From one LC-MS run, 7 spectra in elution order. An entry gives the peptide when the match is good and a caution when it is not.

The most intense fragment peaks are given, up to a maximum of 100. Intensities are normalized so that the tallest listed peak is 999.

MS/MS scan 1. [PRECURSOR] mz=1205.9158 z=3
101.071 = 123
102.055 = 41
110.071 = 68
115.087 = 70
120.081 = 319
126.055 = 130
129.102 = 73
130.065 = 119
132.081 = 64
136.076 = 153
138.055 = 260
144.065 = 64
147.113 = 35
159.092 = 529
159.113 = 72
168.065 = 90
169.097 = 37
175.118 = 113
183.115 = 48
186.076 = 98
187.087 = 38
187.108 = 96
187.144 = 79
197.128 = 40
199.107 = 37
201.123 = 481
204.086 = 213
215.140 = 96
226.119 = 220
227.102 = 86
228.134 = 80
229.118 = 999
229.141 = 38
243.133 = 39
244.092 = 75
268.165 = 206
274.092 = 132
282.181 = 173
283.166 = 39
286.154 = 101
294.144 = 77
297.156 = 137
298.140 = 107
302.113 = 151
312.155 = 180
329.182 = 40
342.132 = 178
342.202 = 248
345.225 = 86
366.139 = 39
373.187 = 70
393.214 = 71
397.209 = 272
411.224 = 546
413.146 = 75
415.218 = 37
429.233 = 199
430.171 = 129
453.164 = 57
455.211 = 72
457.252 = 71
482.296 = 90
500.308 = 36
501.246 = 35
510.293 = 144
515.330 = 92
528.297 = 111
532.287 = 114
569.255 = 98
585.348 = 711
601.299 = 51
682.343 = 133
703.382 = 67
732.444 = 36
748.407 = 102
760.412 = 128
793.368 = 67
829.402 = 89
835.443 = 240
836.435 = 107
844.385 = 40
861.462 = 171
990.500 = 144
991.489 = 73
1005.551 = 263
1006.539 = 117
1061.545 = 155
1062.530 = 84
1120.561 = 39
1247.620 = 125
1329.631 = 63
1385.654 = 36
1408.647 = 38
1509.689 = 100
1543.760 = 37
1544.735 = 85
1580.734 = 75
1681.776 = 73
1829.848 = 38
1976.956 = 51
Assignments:
- y1 +K, 147.113
- y5, 585.348
- y6 +Y, 748.407
- y7 +S, 835.443
- y9 +GI, 1005.551
- y10 +D, 1120.561
- y12 +C(cam)Q, 1408.647
- y13 +T, 1509.689
- y14 +A, 1580.734
- y15 +T, 1681.776
- b2 +VE, 229.118
- b3 +L, 342.202
- b4 +S, 429.233
- b5 +V, 528.297
- b7 +WD, 829.402
- y1-H2O, 129.102
- b4-H2O, 411.224
- b5-H2O, 510.293
- a2, 201.123
- a5, 500.308
- int. SV-CO, 159.113
- int. SV-H2O, 169.097
- int. SV, 187.108
- int. PE-CO, 199.107
- int. EL-CO, 215.140
- int. QP, 226.119
- int. PE, 227.102
- int. LN, 228.134
- int. EL, 243.133
- int. DQ, 244.092
- int. VW, 286.154
- int. WD, 302.113
- int. SVW, 373.187
- int. WDQ, 430.171
- int. PEDL, 455.211
- int. PEDLN, 569.255
- imm(Q), 101.071
- imm(E), 102.055
- imm(F), 120.081
- imm(Y), 136.076
- imm(W), 159.092
Sequence: VELSVWDQPEDLNLFFTATC(cam)QDGISYPGQRK at M+2
Confidence in the match: fair, 70%
Other candidates: VELSVWDQPEDLN(deam)LFFTATC(cam)QDGISYPGQRK at M+1, speculative, 25%
Source protein: Integrin beta-5 (Itgb5, O70309); Protein positions: 382-412

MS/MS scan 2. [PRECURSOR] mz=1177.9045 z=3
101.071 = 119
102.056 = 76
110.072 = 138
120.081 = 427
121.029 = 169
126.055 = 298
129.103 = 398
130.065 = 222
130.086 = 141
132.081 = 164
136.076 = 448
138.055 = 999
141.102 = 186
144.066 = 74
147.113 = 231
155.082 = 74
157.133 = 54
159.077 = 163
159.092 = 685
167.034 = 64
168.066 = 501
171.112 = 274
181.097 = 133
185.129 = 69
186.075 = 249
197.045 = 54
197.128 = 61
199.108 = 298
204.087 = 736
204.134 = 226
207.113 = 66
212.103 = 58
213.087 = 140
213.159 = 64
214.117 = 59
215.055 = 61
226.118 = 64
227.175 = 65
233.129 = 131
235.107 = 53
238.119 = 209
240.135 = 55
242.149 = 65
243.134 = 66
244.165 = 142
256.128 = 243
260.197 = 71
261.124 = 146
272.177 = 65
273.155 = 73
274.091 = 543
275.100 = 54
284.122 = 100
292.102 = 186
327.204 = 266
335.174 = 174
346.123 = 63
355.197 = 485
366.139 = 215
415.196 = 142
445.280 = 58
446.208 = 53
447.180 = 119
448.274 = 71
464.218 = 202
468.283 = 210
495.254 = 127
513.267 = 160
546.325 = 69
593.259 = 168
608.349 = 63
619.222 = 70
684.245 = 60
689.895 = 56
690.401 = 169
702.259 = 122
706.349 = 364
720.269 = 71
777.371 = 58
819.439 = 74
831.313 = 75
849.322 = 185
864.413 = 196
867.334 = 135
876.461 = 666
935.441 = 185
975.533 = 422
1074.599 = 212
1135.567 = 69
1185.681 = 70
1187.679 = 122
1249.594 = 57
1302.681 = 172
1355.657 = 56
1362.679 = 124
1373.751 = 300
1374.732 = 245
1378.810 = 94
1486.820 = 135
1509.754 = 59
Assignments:
- y1 +K, 147.113
- y2 +G, 204.134
- y3 +M, 335.174
- y4 +E, 464.218
- y5 +E, 593.259
- y6 +L, 706.349
- y7 +A, 777.371
- y8 +S, 864.413
- y9 +A, 935.441
- y11 +SL, 1135.567
- y12 +N, 1249.594
- y13 +L, 1362.679
- b2 +AS, 159.077
- b3 +P, 256.128
- b6 +TGV, 513.267
- b15++, 819.439
- y1-H2O, 129.103
- y1-NH3, 130.086
- y4-H2O, 446.208
- b3-H2O, 238.119
- b6-H2O, 495.254
- b7-H2O, 608.349
- int. PTGV, 355.197
- int. DLW, 415.196
- int. PTGVI, 468.283
- imm(Q), 101.071
- imm(E), 102.056
- imm(W), 159.092
Sequence: ASPTGVILDLWEARQQDDGDLNSLASALEEMGK at M+2
Confidence in the match: tentative, 50%
Other candidates: ASPTGVILDLWEARQQ(deam)DDGDLNSLASALEEMGK at M+1, speculative, 30%; ASPTGVILDLWEARQ(deam)QDDGDLNSLASALEEMGK at M+1, speculative, 10%; ASPTGVILDLWEARQQDDGDLN(deam)SLASALEEMGK at M+1, speculative, 5%
Source protein: Netrin receptor UNC5B (Unc5b, Q8K1S3); Protein positions: 900-932

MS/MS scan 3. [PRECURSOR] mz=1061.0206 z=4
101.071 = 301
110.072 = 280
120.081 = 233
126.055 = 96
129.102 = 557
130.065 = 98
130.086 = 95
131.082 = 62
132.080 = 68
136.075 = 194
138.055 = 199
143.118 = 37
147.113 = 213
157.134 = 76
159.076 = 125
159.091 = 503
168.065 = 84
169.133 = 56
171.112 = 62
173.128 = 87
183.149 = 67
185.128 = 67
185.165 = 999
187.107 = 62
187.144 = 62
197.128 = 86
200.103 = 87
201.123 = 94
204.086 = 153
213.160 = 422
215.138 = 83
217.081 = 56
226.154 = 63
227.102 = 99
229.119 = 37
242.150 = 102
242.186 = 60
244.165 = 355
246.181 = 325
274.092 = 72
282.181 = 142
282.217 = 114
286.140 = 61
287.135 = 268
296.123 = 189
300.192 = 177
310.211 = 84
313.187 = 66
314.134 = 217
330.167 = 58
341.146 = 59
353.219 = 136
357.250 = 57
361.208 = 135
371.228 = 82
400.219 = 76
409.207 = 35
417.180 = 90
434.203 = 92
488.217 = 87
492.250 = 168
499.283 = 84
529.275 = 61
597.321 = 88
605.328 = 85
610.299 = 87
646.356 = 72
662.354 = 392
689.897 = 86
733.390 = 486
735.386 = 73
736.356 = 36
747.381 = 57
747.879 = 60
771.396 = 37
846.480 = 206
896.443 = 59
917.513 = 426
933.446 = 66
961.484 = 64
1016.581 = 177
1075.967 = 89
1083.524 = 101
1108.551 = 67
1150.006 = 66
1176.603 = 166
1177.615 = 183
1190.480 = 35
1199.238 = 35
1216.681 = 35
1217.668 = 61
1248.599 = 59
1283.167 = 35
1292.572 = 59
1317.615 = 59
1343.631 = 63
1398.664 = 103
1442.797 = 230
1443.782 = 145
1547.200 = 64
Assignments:
- y1 +K, 147.113
- y2 +V, 246.181
- y3 +D, 361.208
- y4 +M, 492.250
- y5 +L, 605.328
- y6 +G, 662.354
- y7 +A, 733.390
- y8 +I, 846.480
- y9 +A, 917.513
- y10 +V, 1016.581
- y14, 1442.797
- b2 +LV, 213.160
- b3 +S, 300.192
- b4 +A, 371.228
- b5 +Q, 499.283
- b6 +F, 646.356
- b13++, 747.381
- y1-H2O, 129.102
- y1-NH3, 130.086
- b3-H2O, 282.181
- b4-H2O, 353.219
- a2, 185.165
- int. SA-CO, 131.082
- int. VA-CO, 143.118
- int. AI-CO, 157.134
- int. SA, 159.076
- int. VA, 171.112
- int. SL-CO, 173.128
- int. AI, 185.128
- int. VS, 187.107
- int. AQ, 200.103
- int. SL, 201.123
- int. ES, 217.081
- int. EP, 227.102
- int. ID, 229.119
- int. IAG, 242.150
- int. SAQ, 287.135
- int. PES-H2O, 296.123
- int. AIAG, 313.187
- int. PES, 314.134
- int. ESL, 330.167
- int. GLMD, 417.180
- int. SAQF, 434.203
- int. PESLVA, 597.321
- int. PIDHF, 610.299
- imm(Q), 101.071
- imm(H), 110.072
- imm(F), 120.081
- b13++ iso1, 747.879
Sequence: LVSAQFPIDHFTHIFIDEAGHC(cam)MEPESLVAIAGLMDVK at M+3
Confidence in the match: firm, 99%
Other candidates: none close
Source protein: Putative helicase MOV-10 (Mov10, P23249); Protein positions: 630-667; Order taken from the database: L1-V2, P7-H13, I14-E24, P25-L28

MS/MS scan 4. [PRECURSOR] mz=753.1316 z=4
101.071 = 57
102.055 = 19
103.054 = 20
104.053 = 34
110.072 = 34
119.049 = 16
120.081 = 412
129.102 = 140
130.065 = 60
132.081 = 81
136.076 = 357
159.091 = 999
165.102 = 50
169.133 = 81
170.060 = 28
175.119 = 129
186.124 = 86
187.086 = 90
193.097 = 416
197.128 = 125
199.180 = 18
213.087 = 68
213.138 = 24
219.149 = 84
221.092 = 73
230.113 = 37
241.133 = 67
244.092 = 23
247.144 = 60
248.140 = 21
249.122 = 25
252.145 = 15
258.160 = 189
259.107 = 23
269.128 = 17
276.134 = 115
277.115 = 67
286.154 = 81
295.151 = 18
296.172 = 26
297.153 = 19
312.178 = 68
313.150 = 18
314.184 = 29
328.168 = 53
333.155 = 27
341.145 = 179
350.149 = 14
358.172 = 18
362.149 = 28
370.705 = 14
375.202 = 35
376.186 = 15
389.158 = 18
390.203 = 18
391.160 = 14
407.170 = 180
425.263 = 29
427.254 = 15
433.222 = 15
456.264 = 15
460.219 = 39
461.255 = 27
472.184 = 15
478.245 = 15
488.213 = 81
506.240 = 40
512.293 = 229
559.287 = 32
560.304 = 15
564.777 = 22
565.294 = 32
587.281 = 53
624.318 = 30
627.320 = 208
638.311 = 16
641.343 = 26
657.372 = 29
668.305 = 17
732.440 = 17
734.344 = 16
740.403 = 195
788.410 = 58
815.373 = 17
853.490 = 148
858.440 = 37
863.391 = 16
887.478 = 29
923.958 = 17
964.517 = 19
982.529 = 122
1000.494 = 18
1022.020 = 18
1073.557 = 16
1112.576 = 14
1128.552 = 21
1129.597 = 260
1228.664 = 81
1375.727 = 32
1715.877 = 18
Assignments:
- y1 +R, 175.119
- y2 +H, 312.178
- y3 +L, 425.263
- y4 +S, 512.293
- y5 +D, 627.320
- y6 +L, 740.403
- y6++, 370.705
- y7 +L, 853.490
- y8 +E, 982.529
- y9 +F, 1129.597
- y10 +V, 1228.664
- y11 +F, 1375.727
- y14 +PDQ, 1715.877
- y14++, 858.440
- y15++ +M, 923.958
- y17++ +PV, 1022.020
- b2 +GY, 221.092
- b3 +W, 407.170
- b4 +V, 506.240
- y2-NH3, 295.151
- y4-NH3++, 248.140
- y8-H2O, 964.517
- y9-NH3, 1112.576
- b3-H2O, 389.158
- a2, 193.097
- a4, 478.245
- int. PV-CO, 169.133
- int. GK, 186.124
- int. PV, 197.128
- int. PD, 213.087
- int. VF-CO, 219.149
- int. DQ, 244.092
- int. VF, 247.144
- int. FE-CO, 249.122
- int. WV-CO, 258.160
- int. FE-H2O, 259.107
- int. FQ, 276.134
- int. FE, 277.115
- int. WV, 286.154
- int. QGK, 314.184
- int. PVM, 328.168
- int. FQG, 333.155
- int. PDQ, 341.145
- int. YW, 350.149
- int. VFQ, 375.202
- int. VFE, 376.186
- int. FEL, 390.203
- int. DQF, 391.160
- int. WVF, 433.222
- int. KPVM, 456.264
- int. MPDQ, 472.184
- int. PDQF, 488.213
- int. PDQFV, 587.281
- int. PVMPDQ, 668.305
- imm(Q), 101.071
- imm(E), 102.055
- imm(M), 104.053
- imm(H), 110.072
- imm(F), 120.081
- imm(Y), 136.076
- imm(W), 159.091
Sequence: GYWVFQGKPVMPDQFVFELLDSLHR at M+1
Confidence in the match: good, 90%
Other candidates: GYWVFQ(deam)GKPVMPDQFVFELLDSLHR, speculative, 5%
Order taken from the database: G1-Y2, F5-K8, P9-V10, P12-Q14

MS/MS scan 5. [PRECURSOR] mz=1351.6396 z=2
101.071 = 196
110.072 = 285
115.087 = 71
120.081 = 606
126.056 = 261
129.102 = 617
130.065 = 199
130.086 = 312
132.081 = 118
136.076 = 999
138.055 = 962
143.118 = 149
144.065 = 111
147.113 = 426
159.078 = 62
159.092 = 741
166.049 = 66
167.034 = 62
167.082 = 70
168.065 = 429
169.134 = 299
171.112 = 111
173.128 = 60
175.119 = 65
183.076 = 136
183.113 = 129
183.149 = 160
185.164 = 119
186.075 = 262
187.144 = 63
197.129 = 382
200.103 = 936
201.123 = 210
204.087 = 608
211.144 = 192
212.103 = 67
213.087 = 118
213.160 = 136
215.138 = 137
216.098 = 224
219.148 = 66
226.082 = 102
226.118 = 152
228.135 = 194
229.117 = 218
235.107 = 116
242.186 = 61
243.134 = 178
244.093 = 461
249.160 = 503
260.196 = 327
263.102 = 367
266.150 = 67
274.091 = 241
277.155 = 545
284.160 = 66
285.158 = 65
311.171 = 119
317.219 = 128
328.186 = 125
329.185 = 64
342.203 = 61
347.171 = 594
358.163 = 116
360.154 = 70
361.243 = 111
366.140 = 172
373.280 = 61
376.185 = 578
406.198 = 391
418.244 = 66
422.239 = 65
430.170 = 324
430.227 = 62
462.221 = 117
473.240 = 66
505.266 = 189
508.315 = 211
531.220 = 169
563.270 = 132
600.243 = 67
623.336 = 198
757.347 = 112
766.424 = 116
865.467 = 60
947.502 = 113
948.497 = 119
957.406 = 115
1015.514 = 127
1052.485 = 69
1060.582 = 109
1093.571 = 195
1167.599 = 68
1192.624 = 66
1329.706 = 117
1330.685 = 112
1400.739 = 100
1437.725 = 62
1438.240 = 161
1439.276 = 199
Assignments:
- y1 +K, 147.113
- y2 +I, 260.196
- y3 +T, 361.243
- y4 +F, 508.315
- y5 +D, 623.336
- y7 +EI, 865.467
- y9 +LD, 1093.571
- y11 +HV, 1329.706
- y12 +A, 1400.739
- b2 +NE, 244.093
- b3 +W, 430.170
- b4 +T, 531.220
- y1-H2O, 129.102
- y1-NH3, 130.086
- y2-H2O, 242.186
- b2-H2O, 226.082
- b5-H2O, 600.243
- a2, 216.098
- int. VLD, 328.186
- int. EEV, 358.163
- int. IDF, 376.185
- imm(H), 110.072
- imm(F), 120.081
- imm(Y), 136.076
- imm(W), 159.092
Sequence: NEWTSYYEEVAHVLDEIDFTIK at M+1
Confidence in the match: firm, 99%
Other candidates: none close
Source protein: Aldehyde dehydrogenase, dimeric NADP-preferring (Aldh3a1, P47739); Protein positions: 55-76; Order taken from the database: N1-E2, S5-V10, H12-V13, L14-D15, E16-I17

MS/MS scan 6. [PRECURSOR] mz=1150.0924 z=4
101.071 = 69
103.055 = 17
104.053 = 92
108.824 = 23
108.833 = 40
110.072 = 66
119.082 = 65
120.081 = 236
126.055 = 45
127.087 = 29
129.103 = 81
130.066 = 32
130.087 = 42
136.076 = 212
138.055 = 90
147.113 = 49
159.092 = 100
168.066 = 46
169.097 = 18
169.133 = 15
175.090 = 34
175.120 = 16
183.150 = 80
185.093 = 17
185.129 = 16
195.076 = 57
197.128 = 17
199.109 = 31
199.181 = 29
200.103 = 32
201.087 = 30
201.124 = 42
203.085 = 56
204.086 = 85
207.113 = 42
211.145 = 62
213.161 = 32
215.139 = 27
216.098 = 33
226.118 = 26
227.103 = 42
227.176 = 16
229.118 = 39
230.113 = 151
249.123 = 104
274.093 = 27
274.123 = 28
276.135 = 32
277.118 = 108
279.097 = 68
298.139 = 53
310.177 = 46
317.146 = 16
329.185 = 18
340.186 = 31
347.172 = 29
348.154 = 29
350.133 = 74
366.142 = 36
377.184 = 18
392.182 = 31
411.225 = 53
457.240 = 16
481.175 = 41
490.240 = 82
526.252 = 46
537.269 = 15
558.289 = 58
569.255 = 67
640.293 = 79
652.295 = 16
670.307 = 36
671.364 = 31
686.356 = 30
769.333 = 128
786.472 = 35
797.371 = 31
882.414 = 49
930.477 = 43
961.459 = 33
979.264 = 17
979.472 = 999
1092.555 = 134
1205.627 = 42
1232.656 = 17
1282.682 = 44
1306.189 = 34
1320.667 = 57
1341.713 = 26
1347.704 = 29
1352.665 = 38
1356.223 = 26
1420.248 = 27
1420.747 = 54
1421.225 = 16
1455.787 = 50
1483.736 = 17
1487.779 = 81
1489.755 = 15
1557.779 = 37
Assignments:
- y1 +K, 147.113
- y2 +Y, 310.177
- y3 +T, 411.225
- y4 +D, 526.252
- y5 +N, 640.293
- y6 +E, 769.333
- y7 +I, 882.414
- y8 +P, 979.472
- y8++, 490.240
- y9 +L, 1092.555
- y10 +L, 1205.627
- y11 +D, 1320.667
- y12 +Y, 1483.736
- b2 +TQ, 230.113
- b3 +S, 317.146
- b5 +QL, 558.289
- b6 +L, 671.364
- b13, 1487.779
- b23++, 1282.682
- b24++ +F, 1356.223
- b25++ +Q, 1420.248
- b26++ +A, 1455.787
- y1-H2O, 129.103
- y1-NH3, 130.087
- y8-H2O, 961.459
- b24-NH3++, 1347.704
- int. PV-CO, 169.133
- int. AM-CO, 175.090
- int. LP-CO, 183.150
- int. PV, 197.128
- int. LL-CO, 199.181
- int. QA, 200.103
- int. TV, 201.124
- int. AM, 203.085
- int. LP, 211.145
- int. VL, 213.161
- int. LT, 215.139
- int. QS, 216.098
- int. LL, 227.176
- int. ID, 229.118
- int. TF, 249.123
- int. AMA, 274.123
- int. FQ, 276.135
- int. YD, 279.097
- int. SQL, 329.185
- int. PIE, 340.186
- int. FQA, 347.172
- int. AYD, 350.133
- int. TFQ, 377.184
- int. YDL, 392.182
- int. QSQL, 457.240
- int. MAYD, 481.175
- int. PIEND, 569.255
- int. PIENDT, 670.307
- imm(Q), 101.071
- imm(M), 104.053
- imm(H), 110.072
- imm(F), 120.081
- imm(Y), 136.076
- b25++ iso1, 1420.747
Sequence: TQSQLLIIDRGFDPVSTVLHELTFQAMAYDLLPIENDTYK at M+2
Confidence in the match: firm, 98%
Other candidates: none close
Source protein: Syntaxin-binding protein 3 (Stxbp3, Q60770); Protein positions: 231-270; Order taken from the database: T1-Q2, Q4-L5, I7-D13, P14-T23, M27-A28

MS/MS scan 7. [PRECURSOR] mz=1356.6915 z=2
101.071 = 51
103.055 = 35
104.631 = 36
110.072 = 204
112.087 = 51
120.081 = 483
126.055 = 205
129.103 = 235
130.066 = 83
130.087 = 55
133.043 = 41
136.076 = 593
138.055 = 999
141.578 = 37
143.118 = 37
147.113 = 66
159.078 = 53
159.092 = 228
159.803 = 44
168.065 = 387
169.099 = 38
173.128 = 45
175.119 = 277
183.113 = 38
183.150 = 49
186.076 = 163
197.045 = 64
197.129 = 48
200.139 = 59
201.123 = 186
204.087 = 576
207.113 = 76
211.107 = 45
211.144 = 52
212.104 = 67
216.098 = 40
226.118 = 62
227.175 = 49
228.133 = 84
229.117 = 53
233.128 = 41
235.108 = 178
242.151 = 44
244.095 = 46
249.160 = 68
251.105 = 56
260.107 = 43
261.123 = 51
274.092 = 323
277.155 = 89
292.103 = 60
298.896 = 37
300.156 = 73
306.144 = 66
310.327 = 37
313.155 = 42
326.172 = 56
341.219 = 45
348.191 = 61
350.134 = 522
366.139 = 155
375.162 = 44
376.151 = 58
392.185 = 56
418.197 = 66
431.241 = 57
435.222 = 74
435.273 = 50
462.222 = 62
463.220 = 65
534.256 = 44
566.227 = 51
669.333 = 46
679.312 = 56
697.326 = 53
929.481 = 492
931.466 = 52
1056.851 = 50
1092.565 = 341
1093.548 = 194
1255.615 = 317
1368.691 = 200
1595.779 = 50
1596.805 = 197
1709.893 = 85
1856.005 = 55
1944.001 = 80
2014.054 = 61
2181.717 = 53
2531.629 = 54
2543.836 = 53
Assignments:
- y1 +R, 175.119
- y3 +LF, 435.273
- y7, 929.481
- y8 +Y, 1092.565
- y9 +Y, 1255.615
- y10 +L, 1368.691
- y12 +N(deam)L, 1596.805
- y13 +I, 1709.893
- y15 +SF, 1944.001
- b2 +YA, 235.108
- b3 +D, 350.134
- b4 +L, 463.220
- b6 +YA, 697.326
- b6-H2O, 679.312
- a2, 207.113
- a4, 435.222
- int. ADL, 300.156
- int. YAA, 306.144
- int. LYA, 348.191
- imm(R-NH3), 112.087
- imm(F), 120.081
- imm(Y), 136.076
Sequence: YADLYAASFIN(deam)LLYYPFSYLFR at M+1
Confidence in the match: fair, 80%
Other candidates: YADLYAASFINLLYYPFSYLFR at M+2, speculative, 10%

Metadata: Species listed for the study: Homo sapiens and Mus musculus. Sample details: strain: Pan02 (pancreatic cancer cell line); material: exosomes from cell culture supernatant; extract: sequential ultracentrifugation, tryptic digest. Proteins were subjected to digestion with trypsin. Fragmentation | HCD.